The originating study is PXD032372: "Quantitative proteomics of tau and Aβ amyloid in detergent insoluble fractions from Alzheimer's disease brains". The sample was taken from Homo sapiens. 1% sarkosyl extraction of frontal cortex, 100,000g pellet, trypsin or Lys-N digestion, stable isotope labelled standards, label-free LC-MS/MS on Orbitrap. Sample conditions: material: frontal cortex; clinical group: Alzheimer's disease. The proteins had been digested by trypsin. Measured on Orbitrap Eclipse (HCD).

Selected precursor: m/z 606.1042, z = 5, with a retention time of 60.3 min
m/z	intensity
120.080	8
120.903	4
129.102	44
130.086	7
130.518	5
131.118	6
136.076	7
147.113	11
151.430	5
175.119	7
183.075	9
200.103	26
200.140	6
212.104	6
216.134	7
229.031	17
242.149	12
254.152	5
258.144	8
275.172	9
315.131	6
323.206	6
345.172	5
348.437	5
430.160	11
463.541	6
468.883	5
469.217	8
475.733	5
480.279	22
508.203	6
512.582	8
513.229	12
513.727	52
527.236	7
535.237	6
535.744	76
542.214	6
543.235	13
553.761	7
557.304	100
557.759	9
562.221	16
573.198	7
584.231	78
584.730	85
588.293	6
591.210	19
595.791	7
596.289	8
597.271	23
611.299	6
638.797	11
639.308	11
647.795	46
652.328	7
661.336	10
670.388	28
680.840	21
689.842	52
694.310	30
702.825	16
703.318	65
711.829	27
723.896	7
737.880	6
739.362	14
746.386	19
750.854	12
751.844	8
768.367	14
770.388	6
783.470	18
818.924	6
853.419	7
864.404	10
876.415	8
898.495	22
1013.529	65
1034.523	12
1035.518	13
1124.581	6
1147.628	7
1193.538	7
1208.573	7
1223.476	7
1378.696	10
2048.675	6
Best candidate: ESKPPKPADEEIGIIQTSTEHTFSEQK
How sure: 99%
Elemental formula: C131H208N34O48; Calculated mass: 3025.4880 Da; Precursor mass error: -1.1 ppm; Measured neutral mass: 3025.485 Da
Fragment ions: 147.113 [y(1)], 275.172 [y(2)], 739.362 [y(6)], 876.415 [y(7)], 553.761 [y(9) 2+], 1193.538 [y(10)], 597.271 [y(10) 2+], 647.795 [y(11) 2+], 711.829 [y(12) 2+], 768.367 [y(13) 2+], 512.582 [y(13) 3+], 853.419 [y(15) 2+], 345.172 [b(3)], 1208.573 [b(11)], 661.336 [b(12) 2+], 1378.696 [b(13)], 689.842 [b(13) 2+], 746.386 [b(14) 2+], 129.102 [y(1)-H2O], 130.086 [y(1)-NH3], 258.144 [y(2)-NH3], 638.797 [y(11)-H2O 2+], 702.825 [y(12)-H2O 2+], 703.318 [y(12)-NH3 2+], 595.791 [b(11)-H2O 2+], 596.289 [b(11)-NH3 2+], 652.328 [b(12)-H2O 2+], 680.840 [b(13)-H2O 2+], 737.880 [b(14)-NH3 2+], 323.206 [internal KPP], 120.080 [immonium F]